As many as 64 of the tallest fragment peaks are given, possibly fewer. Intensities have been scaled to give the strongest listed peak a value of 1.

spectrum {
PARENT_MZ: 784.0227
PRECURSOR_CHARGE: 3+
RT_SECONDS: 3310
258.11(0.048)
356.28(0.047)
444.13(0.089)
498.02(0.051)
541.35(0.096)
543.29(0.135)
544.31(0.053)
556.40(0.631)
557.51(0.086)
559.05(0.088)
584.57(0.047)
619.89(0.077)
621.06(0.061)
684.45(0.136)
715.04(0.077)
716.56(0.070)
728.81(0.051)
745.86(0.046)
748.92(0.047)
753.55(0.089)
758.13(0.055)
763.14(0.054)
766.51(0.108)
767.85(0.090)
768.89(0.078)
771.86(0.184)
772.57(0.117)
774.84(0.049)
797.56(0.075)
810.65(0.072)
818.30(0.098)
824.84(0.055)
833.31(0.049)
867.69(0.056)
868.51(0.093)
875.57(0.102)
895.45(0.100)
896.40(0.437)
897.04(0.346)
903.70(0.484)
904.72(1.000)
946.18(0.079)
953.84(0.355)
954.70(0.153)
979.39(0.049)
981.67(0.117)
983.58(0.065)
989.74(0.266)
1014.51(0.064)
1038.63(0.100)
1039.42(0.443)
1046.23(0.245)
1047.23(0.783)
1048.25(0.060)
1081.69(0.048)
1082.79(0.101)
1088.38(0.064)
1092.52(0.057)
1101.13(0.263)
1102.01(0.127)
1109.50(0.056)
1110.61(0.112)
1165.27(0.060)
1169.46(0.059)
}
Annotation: none
Proposed peptide: unknown

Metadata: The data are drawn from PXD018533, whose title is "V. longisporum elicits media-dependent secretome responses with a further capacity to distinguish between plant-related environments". The biological material was derived from Verticillium longisporum. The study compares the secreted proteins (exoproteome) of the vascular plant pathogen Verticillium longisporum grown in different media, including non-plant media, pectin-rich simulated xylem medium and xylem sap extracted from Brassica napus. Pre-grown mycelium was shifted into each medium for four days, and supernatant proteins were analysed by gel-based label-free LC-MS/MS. Experimental condition: strain: Vl43; material: culture supernatant (exoproteome); medium: simulated xylem medium; time: 4 days in test medium after 4 days pre-culture. Cleaved with trypsin. Fragmentation by CID; spectra measured on LTQ Orbitrap Velos. MS2 resolution: low (0.5 m/z tolerance).